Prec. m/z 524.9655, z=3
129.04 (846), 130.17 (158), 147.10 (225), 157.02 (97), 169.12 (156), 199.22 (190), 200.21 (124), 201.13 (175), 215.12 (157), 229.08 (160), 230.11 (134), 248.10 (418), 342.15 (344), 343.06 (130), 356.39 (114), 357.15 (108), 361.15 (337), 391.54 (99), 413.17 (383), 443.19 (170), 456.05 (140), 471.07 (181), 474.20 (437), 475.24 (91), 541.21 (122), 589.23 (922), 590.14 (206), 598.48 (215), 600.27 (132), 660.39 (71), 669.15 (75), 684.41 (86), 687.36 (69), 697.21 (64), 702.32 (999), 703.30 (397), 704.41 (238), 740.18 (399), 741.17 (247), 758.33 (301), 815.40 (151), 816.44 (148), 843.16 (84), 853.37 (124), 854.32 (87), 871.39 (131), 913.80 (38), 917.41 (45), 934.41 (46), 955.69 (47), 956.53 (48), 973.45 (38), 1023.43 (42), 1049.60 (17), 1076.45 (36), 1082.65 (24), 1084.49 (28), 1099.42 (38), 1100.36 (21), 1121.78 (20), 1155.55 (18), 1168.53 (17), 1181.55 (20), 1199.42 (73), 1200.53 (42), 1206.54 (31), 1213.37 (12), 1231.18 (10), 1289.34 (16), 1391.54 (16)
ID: AKGVDEGTIIDILTK (confidence 0.99)
Mods: none; Molecular formula: C69H121N17O24; Theoretical neutral mass: 1571.8770 Da; Share of listed intensity explained: 59%; Bond coverage: 10 of 14; Residues the ladder does not order: A1-K2, G3-D5, G7-T8
Peak annotations: 129.04 -> y1-H2O or b3^2, 147.10 -> y1, 229.08 -> a3, 248.10 -> y2, 361.15 -> y3, 443.19 -> a5, 471.07 -> b5, 474.20 -> y4, 475.24 -> y4 M+1, 541.21 -> b11-H2O^2, 589.23 -> y5, 590.14 -> y5 M+1, 600.27 -> b6, 684.41 -> y6-H2O, 687.36 -> y13^2, 702.32 -> y6, 703.30 -> y6 M+1, 758.33 -> b8, 815.40 -> y7, 853.37 -> b9-H2O, 854.32 -> b9-H2O M+1, 871.39 -> b9, 973.45 -> y9, 1084.49 -> y10-H2O, 1099.42 -> b11, 1100.36 -> b11 M+1

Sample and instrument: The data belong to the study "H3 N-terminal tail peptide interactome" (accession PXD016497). Sample from Xenopus laevis. Sample details: material: egg extract; extract: biotinylated H3.3 N-terminal tail peptide pull-down, streptavidin beads. The digest was prepared with trypsin. Instrument and fragmentation method: Orbitrap Fusion, HCD. Expect fragment mass errors of up to 0.5 m/z.